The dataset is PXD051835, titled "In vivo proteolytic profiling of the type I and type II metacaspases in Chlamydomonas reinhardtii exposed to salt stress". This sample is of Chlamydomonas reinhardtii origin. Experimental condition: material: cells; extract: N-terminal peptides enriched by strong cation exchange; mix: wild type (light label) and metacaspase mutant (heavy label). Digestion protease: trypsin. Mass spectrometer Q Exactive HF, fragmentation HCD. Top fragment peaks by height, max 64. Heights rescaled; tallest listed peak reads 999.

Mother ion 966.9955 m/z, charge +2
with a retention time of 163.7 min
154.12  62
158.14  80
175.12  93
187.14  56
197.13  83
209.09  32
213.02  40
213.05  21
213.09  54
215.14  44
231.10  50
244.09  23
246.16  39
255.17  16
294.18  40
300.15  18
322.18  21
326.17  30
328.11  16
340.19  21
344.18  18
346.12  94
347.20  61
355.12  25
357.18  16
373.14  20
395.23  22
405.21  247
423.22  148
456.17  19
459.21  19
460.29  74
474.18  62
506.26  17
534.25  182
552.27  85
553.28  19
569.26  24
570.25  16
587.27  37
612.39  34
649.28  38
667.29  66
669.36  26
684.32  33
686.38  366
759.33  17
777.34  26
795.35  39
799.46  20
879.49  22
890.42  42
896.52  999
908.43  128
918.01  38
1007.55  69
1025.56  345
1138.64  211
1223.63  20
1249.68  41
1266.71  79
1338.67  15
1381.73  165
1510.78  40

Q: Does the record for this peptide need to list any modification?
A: Yes, it has cyclisation to pyroglutamate on the N-terminus.

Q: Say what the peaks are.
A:
175.12 → y1 +R
246.16 → y2 +A
347.20 → y3 +T
460.29 → y4 +L
686.38 → y6 +PE
799.46 → y7 +L
896.52 → y8 +P
1025.56 → y9 +E
1138.64 → y10 +L
1266.71 → y11 +Q
1381.73 → y12 +D
1510.78 → y13 +E
209.09 → b2 +[Gln->pyro-Glu]-QP
322.18 → b3 +L
423.22 → b4 +T
552.27 → b5 +E
667.29 → b6 +D
795.35 → b7 +Q
908.43 → b8 +L
669.36 → y6-NH3
879.49 → y8-NH3
1007.55 → y9-H2O
1249.68 → y11-NH3
405.21 → b4-H2O
534.25 → b5-H2O
649.28 → b6-H2O
777.34 → b7-H2O
890.42 → b8-H2O
294.18 → a3
395.23 → a4
187.14 → int LT-CO
197.13 → int LT-H2O
213.09 → int TE-H2O
215.14 → int LT
231.10 → int TE
244.09 → int DQ
326.17 → int LTE-H2O
328.11 → int TED-H2O
340.19 → int LEP
344.18 → int LTE
346.12 → int TED
355.12 → int EDQ-H2O
357.18 → int DQL
373.14 → int EDQ
459.21 → int LTED
474.18 → int TEDQ
684.32 → int PLTEDQ

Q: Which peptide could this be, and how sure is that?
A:
* [Gln->pyro-Glu]-QPLTEDQLEPLPELTAR (confident)